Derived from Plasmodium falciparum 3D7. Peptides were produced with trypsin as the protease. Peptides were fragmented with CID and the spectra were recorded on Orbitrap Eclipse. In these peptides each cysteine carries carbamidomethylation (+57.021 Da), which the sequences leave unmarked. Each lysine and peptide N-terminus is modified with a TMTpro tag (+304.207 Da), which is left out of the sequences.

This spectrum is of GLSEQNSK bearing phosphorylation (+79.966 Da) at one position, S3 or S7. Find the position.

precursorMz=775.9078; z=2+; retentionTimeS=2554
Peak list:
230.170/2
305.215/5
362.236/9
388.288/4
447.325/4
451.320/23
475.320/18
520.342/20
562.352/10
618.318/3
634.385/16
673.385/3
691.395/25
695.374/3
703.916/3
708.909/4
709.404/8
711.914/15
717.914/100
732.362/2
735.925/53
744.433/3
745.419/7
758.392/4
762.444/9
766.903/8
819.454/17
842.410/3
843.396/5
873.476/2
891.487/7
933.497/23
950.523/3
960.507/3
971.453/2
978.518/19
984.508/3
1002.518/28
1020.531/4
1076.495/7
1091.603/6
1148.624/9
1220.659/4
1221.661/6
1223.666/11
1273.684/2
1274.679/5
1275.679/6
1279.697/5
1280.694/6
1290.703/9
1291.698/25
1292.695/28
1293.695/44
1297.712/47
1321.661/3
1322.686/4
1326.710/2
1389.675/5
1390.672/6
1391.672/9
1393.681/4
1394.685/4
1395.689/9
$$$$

The modification resides on S7; written in full, GLSEQNS[Phospho]K. S7 accounts for b4+ at 691.395, b5+ at 819.454 and b6+ at 933.497, which S3 cannot do.

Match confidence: 0.99
Identified fragments: 305.215 -> whole tag, 362.236 -> b1+, 447.325 -> a2+, 451.320 -> y1+, 475.320 -> b2+, 520.342 -> y2-H3PO4+, 562.352 -> b3+, 618.318 -> y2+, 634.385 -> y3-H3PO4+, 673.385 -> b4-H2O+, 691.395 -> b4+, 732.362 -> y3+, 762.444 -> y4-H3PO4+, 766.903 -> parent-H2O++, 819.454 -> b5+, 842.410 -> y4-H2O+, 843.396 -> y4-NH3+, 891.487 -> y5-H3PO4+, 933.497 -> b6+, 971.453 -> y5-H2O+, 978.518 -> y6-H3PO4+, 1002.518 -> b7-H3PO4+, 1076.495 -> y6+, 1091.603 -> y7-H3PO4+